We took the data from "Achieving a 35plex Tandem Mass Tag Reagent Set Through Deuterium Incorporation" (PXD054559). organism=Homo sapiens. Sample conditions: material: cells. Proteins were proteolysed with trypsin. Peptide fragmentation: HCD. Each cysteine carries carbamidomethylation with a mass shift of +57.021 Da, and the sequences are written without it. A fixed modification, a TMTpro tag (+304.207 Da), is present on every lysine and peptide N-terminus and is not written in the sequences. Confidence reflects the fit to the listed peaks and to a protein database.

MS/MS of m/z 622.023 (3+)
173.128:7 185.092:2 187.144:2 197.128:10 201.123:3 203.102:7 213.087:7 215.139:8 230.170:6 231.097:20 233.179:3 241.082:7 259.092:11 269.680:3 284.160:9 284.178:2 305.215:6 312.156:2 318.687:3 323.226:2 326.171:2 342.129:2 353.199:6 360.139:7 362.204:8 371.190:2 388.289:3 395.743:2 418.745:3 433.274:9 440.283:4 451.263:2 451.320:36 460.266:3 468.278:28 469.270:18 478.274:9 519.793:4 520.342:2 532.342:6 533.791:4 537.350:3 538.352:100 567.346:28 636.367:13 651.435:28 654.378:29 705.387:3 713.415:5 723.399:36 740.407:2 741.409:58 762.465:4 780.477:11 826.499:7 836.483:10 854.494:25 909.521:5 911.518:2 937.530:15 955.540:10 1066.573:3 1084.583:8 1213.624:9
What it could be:
1. YVSSLTEEISK, near certain, 99%
Molecular formula: C71[13C]14H140N14[15N]4O27; Calculated monoisotopic mass: 1863.0486 Da; Share of listed intensity explained: 83%; Cleavages seen: 10 of 10; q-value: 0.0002; Taxon: Homo sapiens; Measured neutral mass: 1863.047 Da
Assignments: 173.128 = int. SL-CO, 187.144 = int. LT-CO, 197.128 = int. LT-H2O, 201.123 = int. SL, 203.102 = int. TE-CO, 213.087 = int. TE-H2O, 215.139 = int. LT, 231.097 = int. TE, 241.082 = int. EE-H2O, 259.092 = int. EE, 269.680 = y(2) 2+, 305.215 = whole tag, 342.129 = int. TEE-H2O, 360.139 = int. TEE, 440.283 = a(1), 451.320 = y(1), 468.278 = b(1), 520.342 = y(2)-H2O, 538.352 = y(2), 567.346 = b(2), 636.367 = b(3)-H2O, 651.435 = y(3), 654.378 = b(3), 713.415 = a(4), 723.399 = b(4)-H2O, 741.409 = b(4), 762.465 = y(4)-H2O, 780.477 = y(4), 826.499 = a(5), 836.483 = b(5)-H2O, 854.494 = b(5), 909.521 = y(5), 937.530 = b(6)-H2O, 955.540 = b(6), 1066.573 = b(7)-H2O, 1084.583 = b(7), 1213.624 = b(8)